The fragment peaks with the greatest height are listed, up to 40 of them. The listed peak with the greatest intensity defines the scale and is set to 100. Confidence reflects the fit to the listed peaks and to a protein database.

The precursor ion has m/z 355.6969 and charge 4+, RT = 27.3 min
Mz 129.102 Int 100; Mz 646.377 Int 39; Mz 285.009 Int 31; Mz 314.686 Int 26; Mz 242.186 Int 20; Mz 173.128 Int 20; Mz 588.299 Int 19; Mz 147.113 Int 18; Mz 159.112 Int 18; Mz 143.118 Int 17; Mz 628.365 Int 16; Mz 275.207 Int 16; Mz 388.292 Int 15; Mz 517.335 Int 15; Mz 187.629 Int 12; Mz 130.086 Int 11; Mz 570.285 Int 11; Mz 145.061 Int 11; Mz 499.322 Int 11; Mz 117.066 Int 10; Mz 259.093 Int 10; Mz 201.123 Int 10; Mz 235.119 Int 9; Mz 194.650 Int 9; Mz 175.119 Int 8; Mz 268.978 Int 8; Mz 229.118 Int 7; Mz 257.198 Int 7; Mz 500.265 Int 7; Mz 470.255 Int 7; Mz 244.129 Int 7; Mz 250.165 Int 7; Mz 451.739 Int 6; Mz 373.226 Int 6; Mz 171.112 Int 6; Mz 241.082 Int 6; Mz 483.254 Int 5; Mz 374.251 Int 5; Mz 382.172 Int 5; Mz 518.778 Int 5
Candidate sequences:
1. SGLKDSSVEELKK, probability 0.99
Organism: Homo sapiens; Observed mass: 1418.758 Da; Order not shown by the fragments: S1-G2, L3-S6
Peak labels:
129.102  y1-H2O
646.377  y5
314.686  y5-H2O²⁺
242.186  internal LK
588.299  b6
147.113  y1
143.118  internal GL-CO
628.365  y5-H2O
275.207  y2
388.292  y3
517.335  y4
130.086  y1-NH3
570.285  b6-H2O
145.061  b2
499.322  y4-H2O
117.066  a2
259.093  internal EE
201.123  internal VE-CO
194.650  y3²⁺
229.118  internal VE
257.198  y2-H2O
244.129  internal KD
250.165  y4-H2O²⁺
373.226  y6²⁺
171.112  internal GL
241.082  internal EE-H2O
483.254  b5-H2O

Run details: This one is from Homo sapiens. Protein cleavage by trypsin. The fragments were produced by HCD.